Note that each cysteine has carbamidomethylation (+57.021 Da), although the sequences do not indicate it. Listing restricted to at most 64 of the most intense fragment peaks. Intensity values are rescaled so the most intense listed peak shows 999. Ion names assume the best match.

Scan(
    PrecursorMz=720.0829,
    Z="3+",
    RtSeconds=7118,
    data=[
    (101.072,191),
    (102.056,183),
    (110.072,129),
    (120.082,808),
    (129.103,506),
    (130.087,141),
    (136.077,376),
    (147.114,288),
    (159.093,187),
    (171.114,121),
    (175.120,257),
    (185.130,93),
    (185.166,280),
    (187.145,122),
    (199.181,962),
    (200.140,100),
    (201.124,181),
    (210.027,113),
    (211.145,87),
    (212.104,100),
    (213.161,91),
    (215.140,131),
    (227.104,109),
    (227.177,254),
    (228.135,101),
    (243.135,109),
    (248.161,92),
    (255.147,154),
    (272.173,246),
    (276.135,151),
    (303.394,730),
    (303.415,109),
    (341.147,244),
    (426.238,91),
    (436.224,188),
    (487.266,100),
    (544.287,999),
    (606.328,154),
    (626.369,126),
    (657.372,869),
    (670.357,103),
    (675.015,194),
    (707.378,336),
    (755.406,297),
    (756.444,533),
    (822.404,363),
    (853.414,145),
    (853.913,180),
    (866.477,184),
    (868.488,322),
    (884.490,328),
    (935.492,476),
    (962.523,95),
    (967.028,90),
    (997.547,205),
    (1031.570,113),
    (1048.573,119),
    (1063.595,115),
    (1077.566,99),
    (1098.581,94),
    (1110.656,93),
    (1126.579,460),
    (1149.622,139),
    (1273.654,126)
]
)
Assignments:
147.114	y1 +K
248.161	y2 +T
436.224	y4 +GM
606.328	y6 +GI
707.378	y7 +T
822.404	y8 +D
935.492	y9 +I
1048.573	y10 +I
1149.622	y11 +T
227.177	b2 +LI
1110.656	b11
129.103	y1-H2O
130.087	y1-NH3
997.547	b20-H2O++
199.181	a2
228.135	int GIG
Proposed sequence: LIPNKTAGTLTIIDTGIGMTK 99%
Mods: none
Molecular formula: C95H168N24O30S
Calculated mass: 2157.2079 Da
Intensity explained: 29%
Protein: Heat shock protein 83 (Hsp83, P02828)
Residues: 68-88
Species: Drosophila melanogaster
Neutral mass: 2157.227 Da
Stretches of unproven order: P3-L10, G16-I17, G18-M19
Probably co-isolated: LRDLQEIEEFQVLGTNPR, 3+, precursor 719.72. Ions: y1 175.120, y2 272.173, y4 487.266, y5 544.287, y6 657.372, b6 755.406, y7 756.444, b7 868.488, y9 1031.570, b9 1126.579, b10 1273.654

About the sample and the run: Source organism: Drosophila melanogaster. Protease: trypsin. Note that fragmentation was by HCD.